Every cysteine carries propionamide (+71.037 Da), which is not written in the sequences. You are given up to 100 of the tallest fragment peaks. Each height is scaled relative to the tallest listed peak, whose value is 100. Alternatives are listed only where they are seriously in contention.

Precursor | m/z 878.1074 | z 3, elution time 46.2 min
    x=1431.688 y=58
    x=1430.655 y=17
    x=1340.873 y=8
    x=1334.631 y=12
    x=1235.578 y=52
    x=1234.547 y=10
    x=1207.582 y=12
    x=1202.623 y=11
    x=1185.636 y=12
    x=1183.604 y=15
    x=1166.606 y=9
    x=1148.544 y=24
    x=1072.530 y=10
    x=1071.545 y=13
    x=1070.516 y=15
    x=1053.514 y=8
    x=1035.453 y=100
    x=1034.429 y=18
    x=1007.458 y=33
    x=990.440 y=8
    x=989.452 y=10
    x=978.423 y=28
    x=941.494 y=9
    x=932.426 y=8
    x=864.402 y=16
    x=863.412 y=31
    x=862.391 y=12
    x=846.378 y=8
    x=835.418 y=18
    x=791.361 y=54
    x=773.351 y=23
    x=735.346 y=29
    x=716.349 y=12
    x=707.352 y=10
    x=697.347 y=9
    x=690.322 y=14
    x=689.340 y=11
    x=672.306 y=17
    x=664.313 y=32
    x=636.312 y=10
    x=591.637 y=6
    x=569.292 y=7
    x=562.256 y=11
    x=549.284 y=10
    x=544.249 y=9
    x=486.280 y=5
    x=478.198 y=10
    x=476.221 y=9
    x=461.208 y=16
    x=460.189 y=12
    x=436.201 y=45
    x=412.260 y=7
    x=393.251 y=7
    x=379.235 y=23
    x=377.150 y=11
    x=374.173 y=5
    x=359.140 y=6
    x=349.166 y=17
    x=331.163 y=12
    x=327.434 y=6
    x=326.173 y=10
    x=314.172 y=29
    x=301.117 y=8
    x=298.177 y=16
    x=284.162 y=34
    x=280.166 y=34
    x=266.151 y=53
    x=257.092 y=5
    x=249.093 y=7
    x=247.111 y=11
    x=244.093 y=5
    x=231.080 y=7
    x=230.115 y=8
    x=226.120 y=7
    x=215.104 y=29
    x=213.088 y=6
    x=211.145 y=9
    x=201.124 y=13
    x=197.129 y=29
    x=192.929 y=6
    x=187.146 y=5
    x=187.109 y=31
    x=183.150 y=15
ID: DVVM(ox)TQTPLSLPVSLGDQAS(fo)ISCR - 90%
Theoretical neutral mass: 2631.2884 Da
Mass error: +4.5 ppm
Share of listed intensity explained: 73%
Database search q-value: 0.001
Observed mass: 2631.300 Da
Residues the ladder does not order: D1-V2, P8-L11, C23-R24
Identified fragments:
183.150,internal PL-CO
187.109,a_2
197.129,internal PV
201.124,internal LS
211.145,internal PL
215.104,b_2
230.115,internal TQ
231.080,internal M(ox)T-H2O
244.093,internal DQ
247.111,internal VM(ox)
249.093,internal M(ox)T
266.151,internal PVS-H2O
280.166,internal PLS-H2O
284.162,internal PVS
298.177,internal PLS
301.117,internal GDQ
314.172,b_3
331.163,internal TQT
349.166,y_2
359.140,internal M(ox)TQ-H2O
377.150,internal M(ox)TQ
436.201,y_3
461.208,b_4
476.221,internal VM(ox)TQ
478.198,internal M(ox)TQT
544.249,b_5-H2O
549.284,y_4
562.256,b_5
569.292,internal PVSLGD
664.313,y_5
672.306,b_6-H2O
690.322,b_6
707.352,y_13-H2O++
716.349,y_13++
735.346,y_6
773.351,b_7-H2O
791.361,b_7
846.378,y_7-NH3
863.412,y_7
978.423,y_8
1035.453,y_9
1070.516,b_10-H2O
1148.544,y_10
1183.604,b_11-H2O
1235.578,y_11
1334.631,y_12
1431.688,y_13

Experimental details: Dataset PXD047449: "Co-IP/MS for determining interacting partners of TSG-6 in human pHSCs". The specimen is from Homo sapiens. Sample details: material: primary hepatic stellate cells; treatment: recombinant His-tagged TSG-6; time: 2 h; extract: anti-His tag co-immunoprecipitation. The sample was digested using trypsin. Note that the data were acquired on Orbitrap Fusion with HCD fragmentation.